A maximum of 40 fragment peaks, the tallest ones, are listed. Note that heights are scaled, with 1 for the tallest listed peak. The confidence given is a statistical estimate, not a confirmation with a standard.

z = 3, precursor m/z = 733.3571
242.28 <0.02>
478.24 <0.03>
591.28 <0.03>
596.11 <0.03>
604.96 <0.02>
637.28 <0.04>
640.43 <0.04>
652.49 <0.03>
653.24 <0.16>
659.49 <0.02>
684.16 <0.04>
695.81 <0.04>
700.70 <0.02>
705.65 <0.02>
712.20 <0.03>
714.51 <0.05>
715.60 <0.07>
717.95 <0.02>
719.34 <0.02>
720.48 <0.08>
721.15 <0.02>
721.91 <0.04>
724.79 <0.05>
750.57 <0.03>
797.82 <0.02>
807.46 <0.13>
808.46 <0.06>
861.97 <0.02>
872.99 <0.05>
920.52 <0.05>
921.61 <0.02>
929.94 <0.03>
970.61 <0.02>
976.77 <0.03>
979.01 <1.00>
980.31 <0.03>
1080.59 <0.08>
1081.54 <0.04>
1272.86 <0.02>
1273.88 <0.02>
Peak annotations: none
Ranking: no confident match

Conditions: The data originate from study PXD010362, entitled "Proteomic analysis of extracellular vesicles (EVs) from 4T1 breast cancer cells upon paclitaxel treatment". Sample from Mus musculus. The sample: strain: 4T1; material: extracellular vesicles; treatment: vehicle (cremophor); time: 72 h; medium: EV-depleted medium with 5% FBS. Acquired on LTQ Orbitrap Elite. Fragment tolerance: 0.5 m/z.